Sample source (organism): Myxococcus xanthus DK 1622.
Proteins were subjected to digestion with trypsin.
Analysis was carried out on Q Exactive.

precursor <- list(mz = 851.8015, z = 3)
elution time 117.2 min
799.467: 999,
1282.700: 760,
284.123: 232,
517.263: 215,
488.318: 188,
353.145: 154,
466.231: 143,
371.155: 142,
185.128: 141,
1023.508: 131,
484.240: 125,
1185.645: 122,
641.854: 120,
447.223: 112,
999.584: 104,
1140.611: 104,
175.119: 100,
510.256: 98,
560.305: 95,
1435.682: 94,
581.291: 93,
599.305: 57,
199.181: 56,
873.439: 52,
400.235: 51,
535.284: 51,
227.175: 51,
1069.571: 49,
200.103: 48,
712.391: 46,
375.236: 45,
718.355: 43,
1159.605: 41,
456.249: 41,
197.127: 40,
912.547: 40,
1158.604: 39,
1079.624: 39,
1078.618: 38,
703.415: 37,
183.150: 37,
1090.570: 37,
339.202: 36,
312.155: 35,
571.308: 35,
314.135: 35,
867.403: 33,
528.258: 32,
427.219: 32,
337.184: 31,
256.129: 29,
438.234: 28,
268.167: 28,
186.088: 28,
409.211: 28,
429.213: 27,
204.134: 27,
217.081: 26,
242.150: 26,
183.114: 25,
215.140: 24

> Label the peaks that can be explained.
m/z 175.119: y1 +R
m/z 375.236: y3 +TV
m/z 488.318: y4 +I
m/z 799.467: y7 +PVD
m/z 400.235: y7++
m/z 912.547: y8 +L
m/z 999.584: y9 +S
m/z 1185.645: y11 +GE
m/z 1282.700: y12 +P
m/z 641.854: y12++
m/z 185.128: b2 +IA
m/z 447.223: b4 +FD
m/z 560.305: b5 +L
m/z 873.439: b8 +PDT
m/z 1158.604: b11 +LTA
m/z 429.213: b4-H2O
m/z 197.127: internal-PV
m/z 215.140: internal-TL
m/z 217.081: internal-DT
m/z 268.167: internal-IPG
m/z 284.123: internal-PGE
m/z 312.155: internal-PVD
m/z 314.135: internal-PDT
m/z 339.202: internal-AIPG
m/z 371.155: internal-PGES
m/z 427.219: internal-LPDT
m/z 484.240: internal-PGESL
m/z 581.291: internal-PGESLP
m/z 599.305: internal-PDTLTA
m/z 1159.605: b11 13C

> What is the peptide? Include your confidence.
IAFDLPDTLTAIPGESLPVDITVR - 99%